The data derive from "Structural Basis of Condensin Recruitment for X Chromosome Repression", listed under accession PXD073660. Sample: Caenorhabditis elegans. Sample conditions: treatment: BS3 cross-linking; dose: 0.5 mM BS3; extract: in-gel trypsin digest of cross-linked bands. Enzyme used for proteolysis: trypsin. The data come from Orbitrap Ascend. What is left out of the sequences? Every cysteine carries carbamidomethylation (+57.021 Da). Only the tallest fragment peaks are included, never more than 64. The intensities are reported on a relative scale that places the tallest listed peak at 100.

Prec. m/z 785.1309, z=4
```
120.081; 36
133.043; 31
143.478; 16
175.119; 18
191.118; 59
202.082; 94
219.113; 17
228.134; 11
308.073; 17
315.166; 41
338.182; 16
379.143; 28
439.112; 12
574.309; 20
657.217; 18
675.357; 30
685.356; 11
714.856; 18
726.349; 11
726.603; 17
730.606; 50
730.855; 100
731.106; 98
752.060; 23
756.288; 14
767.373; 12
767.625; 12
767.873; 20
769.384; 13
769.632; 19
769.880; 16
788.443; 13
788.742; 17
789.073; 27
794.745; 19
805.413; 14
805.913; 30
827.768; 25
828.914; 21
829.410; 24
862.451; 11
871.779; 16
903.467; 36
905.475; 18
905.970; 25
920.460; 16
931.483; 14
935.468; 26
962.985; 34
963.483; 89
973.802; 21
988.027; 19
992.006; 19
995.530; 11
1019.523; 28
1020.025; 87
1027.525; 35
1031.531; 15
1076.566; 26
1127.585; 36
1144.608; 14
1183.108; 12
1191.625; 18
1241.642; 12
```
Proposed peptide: AFCMM(ox)VQSLAINVHDLM(ox)LQDITHVYR (toss-up); or AFCM(ox)MVQSLAINVHDLM(ox)LQDITHVYR (long shot)
The peaks do not settle the modification site.
Source protein: Condensin complex subunit 1 (dpy-28, Q9U2M1)
Position in protein: 360-385
Taxon: Caenorhabditis elegans
Observed mass: 3136.494 Da
Annotation (top candidate): 175.119: y1; 338.182: y2; 574.309: y4; 675.357: y5; 788.443: y6; 903.467: y7; 1031.531: y8; 1144.608: y9; 828.914: y13 2+; 935.468: y15 2+; 992.006: y16 2+; 1027.525: y17 2+; 685.356: y17 3+; 1127.585: y19 2+; 752.060: y19 3+; 1191.625: y20 2+; 794.745: y20 3+; 827.768: y21 3+; 920.460: y23 3+; 973.802: y24 3+; 730.606: y24 4+; 767.373: y25 4+; 219.113: b2; 379.143: b3; 657.217: b5; 756.288: b6; 995.530: y17-CH4SO 2+; 1183.108: y20-NH3 2+; 191.118: a2; 315.166: int. VQS; 439.112: int. CMM(ox); 120.081: immonium F; 133.043: immonium C(cam); 730.855: y24 4+ M+1; 731.106: y24 4+ M+2; 767.625: y25 4+ M+1; 767.873: y25 4+ M+2; 829.410: y13 2+ M+1